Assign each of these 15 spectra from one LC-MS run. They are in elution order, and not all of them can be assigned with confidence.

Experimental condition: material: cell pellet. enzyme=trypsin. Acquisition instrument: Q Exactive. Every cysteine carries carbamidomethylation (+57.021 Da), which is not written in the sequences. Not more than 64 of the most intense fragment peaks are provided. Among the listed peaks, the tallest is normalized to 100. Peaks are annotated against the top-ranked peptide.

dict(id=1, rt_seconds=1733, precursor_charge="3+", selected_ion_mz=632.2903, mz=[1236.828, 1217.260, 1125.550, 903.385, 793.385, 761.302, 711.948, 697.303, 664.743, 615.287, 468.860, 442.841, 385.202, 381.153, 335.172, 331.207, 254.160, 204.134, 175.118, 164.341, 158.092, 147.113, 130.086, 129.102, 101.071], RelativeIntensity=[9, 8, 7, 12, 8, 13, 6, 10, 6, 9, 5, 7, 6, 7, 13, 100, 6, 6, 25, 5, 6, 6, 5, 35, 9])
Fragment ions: 101.071 -> imm(Q) | 129.102 -> y1-H2O | 130.086 -> y1-NH3 | 147.113 -> y1 | 204.134 -> y2 | 254.160 -> b2 | 335.172 -> y3 | 381.153 -> b6++ | 385.202 -> b3 | 697.303 -> b6-CH4SO | 761.302 -> b6 | 793.385 -> y8 | 903.385 -> b8
Top candidate: RPMM[Oxidation]NDAAAQTGNSVMGK (confidence 75%) / RPM[Oxidation]MNDAAAQTGNSVMGK (confidence 15%)

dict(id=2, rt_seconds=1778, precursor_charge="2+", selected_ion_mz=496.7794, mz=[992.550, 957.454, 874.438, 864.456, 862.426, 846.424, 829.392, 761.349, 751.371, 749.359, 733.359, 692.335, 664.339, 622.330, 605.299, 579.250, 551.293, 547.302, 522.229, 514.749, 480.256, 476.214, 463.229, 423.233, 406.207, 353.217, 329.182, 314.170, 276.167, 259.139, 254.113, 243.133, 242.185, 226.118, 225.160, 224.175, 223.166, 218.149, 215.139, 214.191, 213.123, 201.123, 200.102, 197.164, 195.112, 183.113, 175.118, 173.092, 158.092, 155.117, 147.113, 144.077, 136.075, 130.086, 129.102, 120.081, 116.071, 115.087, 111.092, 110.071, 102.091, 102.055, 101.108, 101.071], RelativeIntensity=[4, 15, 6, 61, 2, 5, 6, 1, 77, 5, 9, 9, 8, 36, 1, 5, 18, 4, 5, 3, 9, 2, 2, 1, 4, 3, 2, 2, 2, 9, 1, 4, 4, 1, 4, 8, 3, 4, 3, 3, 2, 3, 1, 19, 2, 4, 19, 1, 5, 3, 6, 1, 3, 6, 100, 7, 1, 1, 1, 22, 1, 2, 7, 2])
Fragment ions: 101.108 -> a1 | 102.055 -> imm(E) | 120.081 -> imm(F) | 158.092 -> y1-NH3 | 175.118 -> y1 | 200.102 -> int(AAG) | 213.123 -> b4-NH3++ | 214.191 -> a2 | 215.139 -> int(LE-CO) | 224.175 -> b2-H2O | 225.160 -> b2-NH3 | 242.185 -> b2 | 243.133 -> int(LE) | 259.139 -> y2-NH3 | 276.167 -> y2 | 314.170 -> int(LEA) | 353.217 -> b3-H2O | 406.207 -> y3-NH3 | 423.233 -> y3 | 463.229 -> y4-NH3 | 480.256 -> y4 | 551.293 -> y5 | 605.299 -> y6-NH3 | 622.330 -> y6 | 733.359 -> y7-H2O | 751.371 -> y7 | 864.456 -> y8 | 992.550 -> precursor
Top candidate: KLEAAGFTR (confidence 99%)
Precursor mass error: -0.8 ppm
Cleavages seen: 8 of 8
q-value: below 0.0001
Apparently also in the isolation window: RYSDGLHQAIEAK [z=3] - 147.113 -> y1 | 218.149 -> y2 | 522.229 -> b4 | 579.250 -> b5 | 692.335 -> b6 | 829.392 -> b7 | 957.454 -> b8

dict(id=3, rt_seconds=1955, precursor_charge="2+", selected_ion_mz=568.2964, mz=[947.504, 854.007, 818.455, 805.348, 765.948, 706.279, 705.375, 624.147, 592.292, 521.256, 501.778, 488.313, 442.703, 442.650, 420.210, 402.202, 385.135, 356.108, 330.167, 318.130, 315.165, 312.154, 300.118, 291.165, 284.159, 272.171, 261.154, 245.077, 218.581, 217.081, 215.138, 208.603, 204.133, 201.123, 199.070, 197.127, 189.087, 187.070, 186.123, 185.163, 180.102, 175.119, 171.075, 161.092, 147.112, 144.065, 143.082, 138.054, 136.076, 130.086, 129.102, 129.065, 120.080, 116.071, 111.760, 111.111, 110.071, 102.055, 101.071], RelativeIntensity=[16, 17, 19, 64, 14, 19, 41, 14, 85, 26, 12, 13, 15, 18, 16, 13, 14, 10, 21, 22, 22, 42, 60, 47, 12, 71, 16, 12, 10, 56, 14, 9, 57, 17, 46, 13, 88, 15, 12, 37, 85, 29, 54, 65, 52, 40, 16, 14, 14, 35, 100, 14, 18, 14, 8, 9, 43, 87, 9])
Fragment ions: 102.055 -> imm(E) | 129.102 -> y1-H2O | 130.086 -> y1-NH3 | 147.112 -> y1 | 161.092 -> a2 | 171.075 -> b2-H2O | 186.123 -> y2-H2O | 189.087 -> b2 | 204.133 -> y2 | 291.165 -> y3 | 300.118 -> b3-H2O | 312.154 -> int(SEL-H2O) | 318.130 -> b3 | 330.167 -> int(SEL) | 402.202 -> y4-H2O | 420.210 -> y4 | 521.256 -> y5 | 592.292 -> y6 | 705.375 -> y7 | 818.455 -> y8 | 947.504 -> y9
Top candidate: TSELIATESGK (confidence 99%)
Precursor mass error: +1.2 ppm
Cleavages seen: 9 of 10
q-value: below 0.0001

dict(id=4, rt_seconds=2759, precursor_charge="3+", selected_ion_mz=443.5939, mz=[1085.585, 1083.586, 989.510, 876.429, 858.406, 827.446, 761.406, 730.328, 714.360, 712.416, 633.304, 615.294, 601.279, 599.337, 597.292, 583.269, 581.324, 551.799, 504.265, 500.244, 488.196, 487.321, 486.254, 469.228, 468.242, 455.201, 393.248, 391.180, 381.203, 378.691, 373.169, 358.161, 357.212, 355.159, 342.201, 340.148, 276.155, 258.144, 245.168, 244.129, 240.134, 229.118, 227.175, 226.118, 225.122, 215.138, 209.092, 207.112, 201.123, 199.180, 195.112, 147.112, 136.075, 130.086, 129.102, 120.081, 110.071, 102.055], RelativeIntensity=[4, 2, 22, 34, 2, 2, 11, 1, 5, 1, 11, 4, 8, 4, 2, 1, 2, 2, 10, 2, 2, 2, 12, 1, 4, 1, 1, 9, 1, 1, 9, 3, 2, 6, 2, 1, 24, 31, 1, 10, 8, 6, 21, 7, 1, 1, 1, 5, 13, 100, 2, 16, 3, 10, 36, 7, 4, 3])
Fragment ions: 102.055 -> imm(E) | 129.102 -> y1-H2O | 130.086 -> y1-NH3 | 147.112 -> y1 | 199.180 -> a2 | 201.123 -> int(ID-CO) | 227.175 -> b2 | 229.118 -> int(ID) | 244.129 -> int(DK) | 258.144 -> y2-H2O | 276.155 -> y2 | 340.148 -> int(EID-H2O) | 342.201 -> int(IID) | 357.212 -> int(IDK) | 358.161 -> int(EID) | 373.169 -> y3-H2O | 381.203 -> y6++ | 391.180 -> y3 | 486.254 -> y4-H2O | 504.265 -> y4 | 551.799 -> y9++ | 599.337 -> y10-H2O++ | 615.294 -> y5-H2O | 633.304 -> y5 | 761.406 -> y6 | 858.406 -> y7-H2O | 876.429 -> y7 | 989.510 -> y8
Top candidate: LIIIDKEIDEK (confidence 99%)
Precursor mass error: -0.0 ppm
Cleavages seen: 9 of 10
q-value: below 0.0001

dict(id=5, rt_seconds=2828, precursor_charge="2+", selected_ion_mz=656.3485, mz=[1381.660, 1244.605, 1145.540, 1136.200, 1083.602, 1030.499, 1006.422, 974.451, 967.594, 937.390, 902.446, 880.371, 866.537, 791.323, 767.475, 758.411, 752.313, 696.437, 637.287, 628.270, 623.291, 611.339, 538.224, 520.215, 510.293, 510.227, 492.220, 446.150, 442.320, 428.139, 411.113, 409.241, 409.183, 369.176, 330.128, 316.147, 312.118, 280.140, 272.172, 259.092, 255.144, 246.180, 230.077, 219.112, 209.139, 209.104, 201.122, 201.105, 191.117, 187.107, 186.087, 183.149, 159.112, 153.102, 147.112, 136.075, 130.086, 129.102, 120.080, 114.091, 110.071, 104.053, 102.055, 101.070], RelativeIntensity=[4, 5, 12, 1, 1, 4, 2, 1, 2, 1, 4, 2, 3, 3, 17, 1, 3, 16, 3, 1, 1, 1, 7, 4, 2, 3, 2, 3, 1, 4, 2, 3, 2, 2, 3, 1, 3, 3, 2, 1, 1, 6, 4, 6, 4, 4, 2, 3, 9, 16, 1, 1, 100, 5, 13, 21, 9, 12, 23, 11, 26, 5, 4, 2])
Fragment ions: 230.077 -> b2 | 255.144 -> y2-NH3 | 272.172 -> y2 | 428.139 -> b4-H2O | 446.150 -> b4 | 696.437 -> y6 | 767.475 -> y7 | 866.537 -> y8 | 967.594 -> y9
Top candidate: NDDTVAPIITPR (confidence 90%)
Precursor mass error: -0.4 ppm
Cleavages seen: 6 of 11
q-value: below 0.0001
Apparently also in the isolation window: SVEEAAHVDGAGSFTTYVK [z=3] - 147.112 -> y1 | 187.107 -> b2 | 246.180 -> y2 | 316.147 -> b3 | 409.241 -> y3 | 510.293 -> y4 | 611.339 -> y5 | 758.411 -> y6 | 1145.540 -> y11 | 1244.605 -> y12

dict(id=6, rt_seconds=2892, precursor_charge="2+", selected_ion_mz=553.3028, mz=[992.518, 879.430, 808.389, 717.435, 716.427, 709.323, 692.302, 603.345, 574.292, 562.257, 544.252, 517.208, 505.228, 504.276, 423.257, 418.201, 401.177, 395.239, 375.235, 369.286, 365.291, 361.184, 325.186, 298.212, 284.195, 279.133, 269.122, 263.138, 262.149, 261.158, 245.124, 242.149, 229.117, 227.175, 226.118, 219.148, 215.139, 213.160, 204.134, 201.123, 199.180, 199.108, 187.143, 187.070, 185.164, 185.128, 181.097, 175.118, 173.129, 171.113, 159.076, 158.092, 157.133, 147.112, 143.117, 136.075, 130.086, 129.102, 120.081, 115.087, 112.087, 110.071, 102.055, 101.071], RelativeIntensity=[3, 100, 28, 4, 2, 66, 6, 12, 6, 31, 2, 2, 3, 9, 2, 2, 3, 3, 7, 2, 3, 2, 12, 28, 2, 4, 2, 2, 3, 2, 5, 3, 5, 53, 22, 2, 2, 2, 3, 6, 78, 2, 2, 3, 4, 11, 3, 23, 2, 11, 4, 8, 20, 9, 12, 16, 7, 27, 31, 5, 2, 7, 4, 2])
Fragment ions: 102.055 -> imm(E) | 112.087 -> imm(R-NH3) | 120.081 -> imm(F) | 143.117 -> int(AV-CO) | 157.133 -> int(IA-CO) | 158.092 -> y1-NH3 | 159.076 -> int(GE-CO) | 171.113 -> int(AV) | 175.118 -> y1 | 185.128 -> int(IA) | 187.070 -> int(GE) | 199.180 -> a2 | 227.175 -> b2 | 284.195 -> int(IAV) | 298.212 -> b3 | 361.184 -> y3 | 401.177 -> y4-NH3 | 418.201 -> y4 | 544.252 -> y6-H2O | 562.257 -> y6 | 692.302 -> y7-NH3 | 709.323 -> y7 | 808.389 -> y8 | 879.430 -> y9 | 992.518 -> y10
Top candidate: IIAVFGSGGER (confidence 99%)
Precursor mass error: -1.5 ppm
Cleavages seen: 8 of 10
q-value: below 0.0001

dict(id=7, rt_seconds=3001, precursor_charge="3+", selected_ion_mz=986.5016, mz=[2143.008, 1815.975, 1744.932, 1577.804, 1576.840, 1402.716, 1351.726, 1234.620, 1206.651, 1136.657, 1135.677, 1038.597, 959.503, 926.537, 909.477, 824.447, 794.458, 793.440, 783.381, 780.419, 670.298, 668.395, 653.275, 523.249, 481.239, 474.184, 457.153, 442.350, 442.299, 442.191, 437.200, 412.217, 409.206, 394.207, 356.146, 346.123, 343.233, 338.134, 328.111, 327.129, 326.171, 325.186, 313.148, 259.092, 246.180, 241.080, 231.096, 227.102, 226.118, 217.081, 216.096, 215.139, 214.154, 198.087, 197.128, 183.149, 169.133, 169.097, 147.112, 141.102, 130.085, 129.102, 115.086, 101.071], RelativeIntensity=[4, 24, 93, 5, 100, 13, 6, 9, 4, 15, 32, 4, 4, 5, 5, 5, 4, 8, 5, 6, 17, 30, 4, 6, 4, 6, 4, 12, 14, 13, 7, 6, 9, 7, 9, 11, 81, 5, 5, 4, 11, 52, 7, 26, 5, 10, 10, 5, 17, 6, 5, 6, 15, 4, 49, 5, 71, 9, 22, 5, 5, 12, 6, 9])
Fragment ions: 101.071 -> imm(Q) | 129.102 -> y1-H2O | 130.085 -> y1-NH3 | 141.102 -> int(AP-CO) | 147.112 -> y1 | 169.097 -> int(AP) | 169.133 -> int(PV-CO) | 197.128 -> int(PV) | 198.087 -> int(QS-H2O) | 215.139 -> int(IT) | 216.096 -> int(QS) | 217.081 -> int(SE) | 226.118 -> int(PQ) | 227.102 -> int(EP) | 231.096 -> a2 | 241.080 -> b2-H2O | 246.180 -> y2 | 259.092 -> b2 | 313.148 -> int(PQS) | 325.186 -> int(PVQ) | 326.171 -> int(EPV) | 328.111 -> int(SEE-H2O) | 338.134 -> b3-H2O | 343.233 -> y3 | 346.123 -> int(SEE) | 356.146 -> b3 | 394.207 -> int(PAPQ) | 412.217 -> int(PVQS) | 437.200 -> b4-H2O | 442.191 -> int(PQSE) | 442.299 -> y4 | 474.184 -> int(QSEE) | 481.239 -> int(PAPQS) | 653.275 -> b6-NH3 | 668.395 -> y6 | 670.298 -> b6 | 780.419 -> y7-NH3 | 824.447 -> y15++ | 1135.677 -> y10 | 1351.726 -> y12 | 1576.840 -> y14 | 1744.932 -> y16 | 1815.975 -> y17
Top candidate: EEPVQSEEITAPAPQSEPIKEPEVPVK (confidence 99%)
Precursor mass error: -3.0 ppm
Cleavages seen: 14 of 26
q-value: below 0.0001

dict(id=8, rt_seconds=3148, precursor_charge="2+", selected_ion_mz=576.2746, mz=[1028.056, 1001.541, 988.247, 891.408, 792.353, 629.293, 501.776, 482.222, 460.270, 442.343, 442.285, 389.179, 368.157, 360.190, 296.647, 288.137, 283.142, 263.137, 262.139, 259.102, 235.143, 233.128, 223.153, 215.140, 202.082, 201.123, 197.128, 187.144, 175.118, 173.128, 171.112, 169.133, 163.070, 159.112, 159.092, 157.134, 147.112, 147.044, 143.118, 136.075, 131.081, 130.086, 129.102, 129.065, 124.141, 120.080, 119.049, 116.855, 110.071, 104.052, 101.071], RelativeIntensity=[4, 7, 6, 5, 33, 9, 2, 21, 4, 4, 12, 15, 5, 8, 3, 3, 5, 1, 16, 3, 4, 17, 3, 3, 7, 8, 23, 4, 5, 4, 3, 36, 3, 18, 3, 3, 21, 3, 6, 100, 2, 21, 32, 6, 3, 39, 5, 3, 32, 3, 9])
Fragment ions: 120.080 -> imm(F) | 129.102 -> y1-H2O | 130.086 -> y1-NH3 | 136.075 -> imm(Y) | 147.112 -> y1 | 169.133 -> int(PV-CO) | 197.128 -> int(PV) | 233.128 -> a2 | 235.143 -> int(VY-CO) | 262.139 -> y2 | 263.137 -> int(VY) | 360.190 -> b3 | 368.157 -> int(YFG) | 482.222 -> y4 | 629.293 -> y5 | 792.353 -> y6
Top candidate: YPVYFGYDK (confidence 99%)
Precursor mass error: +1.0 ppm
Cleavages seen: 5 of 8
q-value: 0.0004

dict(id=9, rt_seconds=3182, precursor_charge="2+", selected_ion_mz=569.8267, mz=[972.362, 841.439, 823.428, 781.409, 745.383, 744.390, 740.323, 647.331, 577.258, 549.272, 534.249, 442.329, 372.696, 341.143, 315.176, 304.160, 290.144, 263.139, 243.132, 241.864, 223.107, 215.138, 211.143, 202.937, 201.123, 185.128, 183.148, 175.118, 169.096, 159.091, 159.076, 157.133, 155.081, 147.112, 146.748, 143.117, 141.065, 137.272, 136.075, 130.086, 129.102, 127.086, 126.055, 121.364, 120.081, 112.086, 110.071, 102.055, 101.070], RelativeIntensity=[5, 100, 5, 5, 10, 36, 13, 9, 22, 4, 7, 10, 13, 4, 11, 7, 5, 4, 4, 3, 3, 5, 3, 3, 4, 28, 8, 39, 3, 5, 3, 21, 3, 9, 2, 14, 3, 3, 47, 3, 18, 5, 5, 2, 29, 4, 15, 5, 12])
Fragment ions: 102.055 -> imm(E) | 112.086 -> imm(R-NH3) | 157.133 -> a2 | 175.118 -> y1 | 183.148 -> int(IP-CO) | 185.128 -> b2 | 211.143 -> int(IP) | 215.138 -> int(LT) | 304.160 -> y2 | 372.696 -> y6++ | 534.249 -> y4 | 647.331 -> y5 | 744.390 -> y6 | 823.428 -> y7-H2O | 841.439 -> y7
Top candidate: IAIPPLTEER (confidence 99%)
Precursor mass error: -0.5 ppm
Cleavages seen: 7 of 9
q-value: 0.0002

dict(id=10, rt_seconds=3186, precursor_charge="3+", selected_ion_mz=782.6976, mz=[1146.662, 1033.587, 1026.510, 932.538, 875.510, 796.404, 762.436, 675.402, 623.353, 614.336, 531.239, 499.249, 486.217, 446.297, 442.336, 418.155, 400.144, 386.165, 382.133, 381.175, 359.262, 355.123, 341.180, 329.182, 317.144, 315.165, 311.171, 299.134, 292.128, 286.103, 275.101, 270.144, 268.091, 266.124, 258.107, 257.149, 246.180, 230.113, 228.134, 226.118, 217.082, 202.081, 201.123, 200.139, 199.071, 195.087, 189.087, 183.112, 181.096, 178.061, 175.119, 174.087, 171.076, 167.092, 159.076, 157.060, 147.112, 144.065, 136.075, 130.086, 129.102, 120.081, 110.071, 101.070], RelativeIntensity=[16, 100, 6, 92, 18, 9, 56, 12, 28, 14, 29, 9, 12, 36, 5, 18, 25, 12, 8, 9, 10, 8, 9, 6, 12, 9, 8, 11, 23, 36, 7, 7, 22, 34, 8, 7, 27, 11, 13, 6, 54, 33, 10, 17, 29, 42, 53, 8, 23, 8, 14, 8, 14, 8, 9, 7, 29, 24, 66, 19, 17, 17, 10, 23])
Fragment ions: 101.070 -> imm(Q) | 110.071 -> imm(H) | 120.081 -> imm(F) | 136.075 -> imm(Y) | 175.119 -> y1 | 275.101 -> b2-NH3 | 292.128 -> b2 | 796.404 -> y6 | 1026.510 -> y8
Top candidate: YQVFTGESGYSTMVIQQDHR (confidence 60%) / another sequence or form (confidence 40%)
Apparently also in the isolation window: DTSNLTGLSTQSIVK [z=2] - 147.112 -> y1 | 217.082 -> b2 | 246.180 -> y2 | 359.262 -> y3 | 418.155 -> b4 | 446.297 -> y4 | 531.239 -> b5 | 675.402 -> y6 | 762.436 -> y7 | 932.538 -> y9 | 1033.587 -> y10

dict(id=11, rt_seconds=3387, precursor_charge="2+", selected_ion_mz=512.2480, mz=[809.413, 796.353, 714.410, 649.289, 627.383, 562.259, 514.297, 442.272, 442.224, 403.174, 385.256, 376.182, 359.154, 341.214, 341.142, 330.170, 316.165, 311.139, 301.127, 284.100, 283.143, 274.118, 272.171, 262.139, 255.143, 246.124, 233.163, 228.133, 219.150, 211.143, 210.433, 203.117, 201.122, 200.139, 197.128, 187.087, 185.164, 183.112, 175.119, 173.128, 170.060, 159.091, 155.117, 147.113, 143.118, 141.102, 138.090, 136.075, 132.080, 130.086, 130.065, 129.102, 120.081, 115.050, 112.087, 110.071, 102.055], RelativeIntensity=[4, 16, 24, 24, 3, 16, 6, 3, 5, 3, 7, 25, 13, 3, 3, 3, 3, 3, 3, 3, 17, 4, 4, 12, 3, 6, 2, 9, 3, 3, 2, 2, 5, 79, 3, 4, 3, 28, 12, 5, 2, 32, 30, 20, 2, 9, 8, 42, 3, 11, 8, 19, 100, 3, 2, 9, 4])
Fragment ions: 120.081 -> imm(F) | 129.102 -> y1-H2O | 130.086 -> y1-NH3 | 147.113 -> y1 | 159.091 -> imm(W) | 200.139 -> a2 | 228.133 -> b2 | 246.124 -> int(SW-CO) | 262.139 -> y2 | 274.118 -> int(SW) | 301.127 -> int(WN) | 359.154 -> y3-NH3 | 376.182 -> y3 | 562.259 -> y4 | 649.289 -> y5 | 796.353 -> y6
Top candidate: NLFSWNDK (confidence 99%)
Precursor mass error: -0.7 ppm
Cleavages seen: 6 of 7
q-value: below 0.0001

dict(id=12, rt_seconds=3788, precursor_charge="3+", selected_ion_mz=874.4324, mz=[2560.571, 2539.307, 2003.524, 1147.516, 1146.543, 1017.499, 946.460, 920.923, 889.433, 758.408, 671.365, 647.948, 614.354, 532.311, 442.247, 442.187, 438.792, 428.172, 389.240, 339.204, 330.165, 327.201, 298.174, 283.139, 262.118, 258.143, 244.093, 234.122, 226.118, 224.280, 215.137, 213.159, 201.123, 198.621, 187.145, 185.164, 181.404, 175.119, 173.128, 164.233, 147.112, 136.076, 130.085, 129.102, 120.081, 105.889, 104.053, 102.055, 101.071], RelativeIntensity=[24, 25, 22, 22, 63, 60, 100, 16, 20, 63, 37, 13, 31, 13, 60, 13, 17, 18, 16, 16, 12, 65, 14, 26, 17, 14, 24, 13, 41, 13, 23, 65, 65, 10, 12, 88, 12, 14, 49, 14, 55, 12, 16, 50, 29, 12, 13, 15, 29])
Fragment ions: 101.071 -> imm(Q) | 102.055 -> imm(E) | 104.053 -> imm(M) | 120.081 -> imm(F) | 129.102 -> y1-H2O | 130.085 -> y1-NH3 | 147.112 -> y1 | 173.128 -> int(TV-CO) | 185.164 -> a2 | 187.145 -> int(TI-CO) | 201.123 -> int(TV) | 213.159 -> b2 | 215.137 -> int(TI) | 226.118 -> int(PQ) | 234.122 -> int(NF-CO) | 244.093 -> int(NE) | 258.143 -> y2-H2O | 262.118 -> int(NF) | 283.139 -> int(GPQ) | 327.201 -> b3 | 330.165 -> int(TVE) | 339.204 -> int(PQL) | 389.240 -> y3 | 614.354 -> y5 | 671.365 -> y6 | 758.408 -> y7 | 889.433 -> y8 | 946.460 -> y9 | 1017.499 -> y10 | 1146.543 -> y11
Top candidate: VINFNETDQTITVEAGMSGPQLEK (confidence 90%)
Precursor mass error: +2.4 ppm
Cleavages seen: 11 of 23
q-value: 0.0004

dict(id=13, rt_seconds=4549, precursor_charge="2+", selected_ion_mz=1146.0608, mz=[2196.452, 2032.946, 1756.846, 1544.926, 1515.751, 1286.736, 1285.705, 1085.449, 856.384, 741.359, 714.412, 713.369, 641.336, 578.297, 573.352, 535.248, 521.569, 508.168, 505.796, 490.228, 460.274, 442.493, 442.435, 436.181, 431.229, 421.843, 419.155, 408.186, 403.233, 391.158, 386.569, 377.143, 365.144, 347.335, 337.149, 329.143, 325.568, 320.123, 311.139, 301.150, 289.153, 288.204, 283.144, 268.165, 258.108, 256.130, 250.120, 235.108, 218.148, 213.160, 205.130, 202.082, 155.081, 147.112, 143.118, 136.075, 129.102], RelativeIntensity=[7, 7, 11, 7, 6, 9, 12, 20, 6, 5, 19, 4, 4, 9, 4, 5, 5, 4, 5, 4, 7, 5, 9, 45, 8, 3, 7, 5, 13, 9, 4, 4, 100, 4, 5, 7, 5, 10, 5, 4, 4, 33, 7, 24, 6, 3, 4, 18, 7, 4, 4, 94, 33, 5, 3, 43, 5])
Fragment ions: 129.102 -> y1-H2O | 136.075 -> imm(Y) | 147.112 -> y1 | 155.081 -> int(PG) | 202.082 -> b2 | 213.160 -> int(VI) | 218.148 -> y2 | 235.108 -> int(YA) | 268.165 -> int(AVP) | 283.144 -> int(YF-CO) | 311.139 -> int(YF) | 329.143 -> int(NDV) | 337.149 -> a3 | 365.144 -> b3 | 408.186 -> a4 | 419.155 -> b4-NH3 | 431.229 -> int(YAVP) | 436.181 -> b4 | 460.274 -> y4 | 508.168 -> int(YDND) | 535.248 -> b5 | 573.352 -> y5 | 578.297 -> int(PGLYF) | 741.359 -> int(PGLYFY)
Top candidate: SNYAVPGLYFYDNDVIEIAK (confidence 90%)
Precursor mass error: -3.8 ppm
Cleavages seen: 8 of 19
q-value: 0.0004

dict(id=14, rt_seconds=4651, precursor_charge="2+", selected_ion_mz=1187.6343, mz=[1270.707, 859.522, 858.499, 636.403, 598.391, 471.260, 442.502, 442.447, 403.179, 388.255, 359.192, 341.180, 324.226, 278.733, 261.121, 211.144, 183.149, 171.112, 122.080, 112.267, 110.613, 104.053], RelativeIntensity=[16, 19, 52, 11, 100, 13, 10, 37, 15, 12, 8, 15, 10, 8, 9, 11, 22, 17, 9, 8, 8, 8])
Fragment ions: 104.053 -> imm(M) | 171.112 -> b2 | 183.149 -> int(IP-CO) | 211.144 -> int(IP) | 261.121 -> int(PY) | 324.226 -> int(PLL) | 341.180 -> b4-H2O | 359.192 -> b4 | 388.255 -> y3 | 403.179 -> int(TSVD) | 471.260 -> int(IPYP) | 598.391 -> y5 | 858.499 -> y7
Top candidate: AVTSVDAMTVEVAEIPYPLLQK (confidence 60%) / another sequence or form (confidence 40%)

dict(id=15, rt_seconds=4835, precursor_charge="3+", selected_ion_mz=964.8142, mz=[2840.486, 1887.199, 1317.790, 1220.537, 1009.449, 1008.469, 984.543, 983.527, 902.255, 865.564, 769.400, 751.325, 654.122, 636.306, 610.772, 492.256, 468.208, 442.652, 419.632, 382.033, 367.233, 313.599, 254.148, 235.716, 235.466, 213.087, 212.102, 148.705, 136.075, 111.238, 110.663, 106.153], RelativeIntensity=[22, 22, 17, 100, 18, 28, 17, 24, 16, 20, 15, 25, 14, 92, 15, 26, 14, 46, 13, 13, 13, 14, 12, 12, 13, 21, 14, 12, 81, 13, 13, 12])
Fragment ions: 136.075 -> imm(Y) | 212.102 -> int(NP) | 254.148 -> b3-H2O | 367.233 -> b4-H2O | 492.256 -> y4 | 610.772 -> y12++ | 636.306 -> y6 | 751.325 -> y7 | 983.527 -> b10 | 1008.469 -> y10 | 1220.537 -> y12
Top candidate: LGTIEIVAEGIEGIYNPDGTVDGSPGYR (confidence 60%) / another sequence or form (confidence 40%)